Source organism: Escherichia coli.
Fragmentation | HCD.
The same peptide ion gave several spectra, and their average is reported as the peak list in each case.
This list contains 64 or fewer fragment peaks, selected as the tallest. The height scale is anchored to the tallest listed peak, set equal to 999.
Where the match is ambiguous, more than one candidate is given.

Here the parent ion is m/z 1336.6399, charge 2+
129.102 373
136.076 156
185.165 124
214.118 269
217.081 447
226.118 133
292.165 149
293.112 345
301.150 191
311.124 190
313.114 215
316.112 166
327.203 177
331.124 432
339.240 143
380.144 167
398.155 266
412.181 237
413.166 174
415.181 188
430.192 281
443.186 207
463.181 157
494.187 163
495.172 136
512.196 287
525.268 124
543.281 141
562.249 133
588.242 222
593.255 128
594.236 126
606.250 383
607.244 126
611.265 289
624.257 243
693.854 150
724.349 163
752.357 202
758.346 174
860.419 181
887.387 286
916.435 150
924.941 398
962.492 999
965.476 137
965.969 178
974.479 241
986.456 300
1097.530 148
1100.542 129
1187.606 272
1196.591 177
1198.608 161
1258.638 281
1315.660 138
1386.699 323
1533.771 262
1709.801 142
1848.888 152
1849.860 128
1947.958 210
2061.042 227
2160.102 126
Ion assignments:
311.124 → y2
398.155 → y3
624.257 → b6
752.357 → b7
962.492 → b9
1187.606 → b11
1258.638 → b12
1315.660 → b13
1386.699 → b14
693.854 → b14²⁺
1533.771 → b15
860.419 → b17²⁺
1848.888 → b18
924.941 → b18²⁺
1947.958 → b19
974.479 → b19²⁺
2061.042 → b20
2160.102 → b21
293.112 → y2-H2O
380.144 → y3-H2O
495.172 → y4-H2O
594.236 → y5-H2O
1097.530 → y20-H2O²⁺
443.186 → b5-H2O
606.250 → b6-H2O
916.435 → b18-NH3²⁺
965.476 → b19-H2O²⁺
965.969 → b19-NH3²⁺
217.081 → internal-SE
226.118 → internal-PQ
292.165 → internal-YK
316.112 → internal-GEE
339.240 → internal-KPL
415.181 → internal-GEEV
463.181 → internal-FGEE
136.076 → imm(Y)
607.244 → b6-H2O iso1
Best candidate: ASNSTYKPLPQAGAFGEEVIVN[Deamidated]SEY, probability 0.99
PTMs: deamidation on N22
Molecular formula: C119H178N28O42
Calculated mass: 2671.2653 Da
Bonds covered: 15 of 24
Residues the ladder does not order: A1-Y6, P8-L9, P10-Q11, G16-E17, E24-Y25